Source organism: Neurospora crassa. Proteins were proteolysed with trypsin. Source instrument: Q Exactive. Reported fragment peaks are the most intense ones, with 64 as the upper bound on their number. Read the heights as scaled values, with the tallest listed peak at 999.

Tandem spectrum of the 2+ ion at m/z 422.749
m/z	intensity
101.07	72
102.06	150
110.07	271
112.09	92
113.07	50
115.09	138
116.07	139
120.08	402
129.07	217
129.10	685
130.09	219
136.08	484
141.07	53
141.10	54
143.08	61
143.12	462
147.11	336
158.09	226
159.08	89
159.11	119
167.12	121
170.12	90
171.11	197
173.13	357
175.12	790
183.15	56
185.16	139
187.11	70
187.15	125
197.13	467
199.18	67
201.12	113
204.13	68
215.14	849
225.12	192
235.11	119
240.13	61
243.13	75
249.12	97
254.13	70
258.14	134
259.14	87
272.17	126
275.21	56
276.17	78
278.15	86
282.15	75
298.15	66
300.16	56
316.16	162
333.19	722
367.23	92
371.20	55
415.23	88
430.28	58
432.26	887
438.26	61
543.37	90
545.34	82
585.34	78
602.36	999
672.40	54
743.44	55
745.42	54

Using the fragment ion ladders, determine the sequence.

Precursor record: m/z 422.749 | charge 2+ | neutral mass 843.483 Da.

y ions, from the C-terminus, starting at water plus a proton (19.018):
y1 175.12: +156.10 = R
y2 276.17: +101.05 = T
y3 333.19: +57.02 = G
y4 432.26: +99.07 = V
y5 545.34: +113.08 = L/I
y6 602.36: +57.02 = G
From the last y ion to the whole peptide (MH+): 242.13 = a gap consistent with E + L/I, or K + N

b fragments, read from the N-terminus, starting with one proton (1.007):
b2 243.13: +242.12 = a gap consistent with E + L/I, or K + N
b3 300.16: +57.03 = G

Partial sequence: [242.12 Da]GLVGTR. L = Leu or Ile.

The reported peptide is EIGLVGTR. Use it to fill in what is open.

242.12 = EI (calculated 242.127)
Whole peptide: calculated 843.481 Da, measured 843.483.

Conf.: very high, 99%
Marked peaks:
mz,ion
602.36,y6
432.26,y4
215.14,a2
175.12,y1
333.19,y3
143.12,internal IG-CO
158.09,y1-NH3
171.11,internal IG
225.12,b2-H2O
316.16,y3-NH3
102.06,a1
258.14,internal VGT
112.09,imm(R-NH3)
159.08,internal GT
415.23,y4-NH3
259.14,y2-NH3
545.34,y5
276.17,y2
585.34,y6-NH3
243.13,b2
282.15,b3-H2O
240.13,internal VGT-H2O
300.16,b3
141.07,internal GT-H2O